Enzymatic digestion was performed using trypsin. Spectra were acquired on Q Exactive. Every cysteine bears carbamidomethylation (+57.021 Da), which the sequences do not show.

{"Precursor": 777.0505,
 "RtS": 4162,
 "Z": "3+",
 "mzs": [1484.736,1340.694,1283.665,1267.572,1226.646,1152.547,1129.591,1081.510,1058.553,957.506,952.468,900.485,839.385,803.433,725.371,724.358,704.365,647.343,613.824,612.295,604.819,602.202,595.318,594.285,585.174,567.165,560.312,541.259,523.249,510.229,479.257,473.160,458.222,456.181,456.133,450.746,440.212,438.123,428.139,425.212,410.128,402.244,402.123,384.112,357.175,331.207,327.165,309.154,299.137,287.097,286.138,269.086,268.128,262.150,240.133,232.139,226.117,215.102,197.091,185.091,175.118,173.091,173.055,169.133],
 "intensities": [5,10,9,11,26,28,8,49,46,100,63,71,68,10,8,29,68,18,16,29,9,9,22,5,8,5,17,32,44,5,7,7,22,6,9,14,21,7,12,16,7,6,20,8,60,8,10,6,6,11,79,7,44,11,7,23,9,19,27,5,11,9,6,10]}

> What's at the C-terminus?
R = arginine.

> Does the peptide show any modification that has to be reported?
Yes; acetylation on the N-terminus.

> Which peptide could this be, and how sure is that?
- [Acetyl]-ATAATTAGGTGSGGPATGPVGSGTAVGR 0.99

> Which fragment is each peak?
175.118 (y1+ +R), 232.139 (y2+ +G), 331.207 (y3+ +V), 402.244 (y4+ +A), 560.312 (y6+ +GT), 647.343 (y7+ +S), 704.365 (y8+ +G), 803.433 (y9+ +V), 900.485 (y10+ +P), 450.746 (y10++), 957.506 (y11+ +G), 479.257 (y11++), 1058.553 (y12+ +T), 1129.591 (y13+ +A), 1226.646 (y14+ +P), 613.824 (y14++), 1283.665 (y15+ +G), 1340.694 (y16+ +G), 1484.736 (y18+ +GS), 215.102 (b2+ +[Acetyl]-AT), 286.138 (b3+ +A), 357.175 (b4+ +A), 458.222 (b5+ +T), 604.819 (y14-H2O++), 197.091 (b2-H2O+), 268.128 (b3-H2O+), 440.212 (b5-H2O+), 541.259 (b6-H2O+), 612.295 (b7-H2O+), 173.091 (TA internal), 226.117 (GPA internal), 327.165 (GPAT internal)

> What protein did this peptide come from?
SWI/SNF related, matrix associated, actin dependent regulator of chromatin subfamily c member 2 (smarcc1a, A0A671UVZ3), residues 2 to 29.

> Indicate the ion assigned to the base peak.
That's y11+ at m/z 957.506, in other words the last 11 residues (GPVGSGTAVGR), charge 1+.